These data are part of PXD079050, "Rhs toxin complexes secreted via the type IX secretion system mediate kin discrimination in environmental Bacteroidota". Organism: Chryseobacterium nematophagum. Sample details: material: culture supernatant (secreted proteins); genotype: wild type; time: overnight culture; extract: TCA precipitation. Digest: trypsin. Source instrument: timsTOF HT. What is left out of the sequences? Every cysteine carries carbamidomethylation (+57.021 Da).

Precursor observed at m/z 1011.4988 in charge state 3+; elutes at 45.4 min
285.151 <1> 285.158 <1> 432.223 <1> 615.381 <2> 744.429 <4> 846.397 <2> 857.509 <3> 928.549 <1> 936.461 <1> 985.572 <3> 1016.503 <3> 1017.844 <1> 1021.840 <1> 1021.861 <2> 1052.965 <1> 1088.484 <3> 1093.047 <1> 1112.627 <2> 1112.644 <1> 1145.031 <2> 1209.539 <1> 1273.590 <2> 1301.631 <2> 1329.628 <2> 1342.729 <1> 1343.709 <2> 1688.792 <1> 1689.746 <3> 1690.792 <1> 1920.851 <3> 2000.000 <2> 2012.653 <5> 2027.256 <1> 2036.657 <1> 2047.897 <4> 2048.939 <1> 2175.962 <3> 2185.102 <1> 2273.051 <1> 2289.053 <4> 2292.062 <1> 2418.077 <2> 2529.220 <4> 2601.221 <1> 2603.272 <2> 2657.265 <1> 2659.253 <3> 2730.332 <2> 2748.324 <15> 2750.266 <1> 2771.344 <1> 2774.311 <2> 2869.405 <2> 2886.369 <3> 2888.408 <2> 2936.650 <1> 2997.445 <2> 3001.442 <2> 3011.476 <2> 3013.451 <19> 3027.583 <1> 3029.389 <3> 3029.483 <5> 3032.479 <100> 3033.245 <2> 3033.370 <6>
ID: NGIFATNEWKNDNGQTEQGALQ(deam)QLNIK
Match confidence: 0.90
Mods: deamidation on Q22
Elemental formula: C130H202N38O46
Precursor mass error: +3.6 ppm
Explained intensity: 64%
Bonds covered: 13 of 26
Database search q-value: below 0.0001
Precursor neutral mass: 3031.475 Da
Stretches of unproven order: N1-I3, A5-W9, N11-Q15, T16-Q18, N25-I26
Annotated peaks: 615.381 = y5, 744.429 = y6, 857.509 = y7, 928.549 = y8, 985.572 = y9, 1343.709 = y12, 936.461 = y17^2, 2000.000 = y18, 2601.221 = y23, 2748.324 = y24, 285.158 = b3, 432.223 = b4, 1689.746 = b15, 2047.897 = b18, 1052.965 = b19^2, 2175.962 = b20, 1088.484 = b20^2, 2289.053 = b21, 1145.031 = b21^2, 2418.077 = b22, 1209.539 = b22^2, 1273.590 = b23^2, 2659.253 = b24, 2886.369 = b26, 2730.332 = y24-H2O, 3032.479 = precursor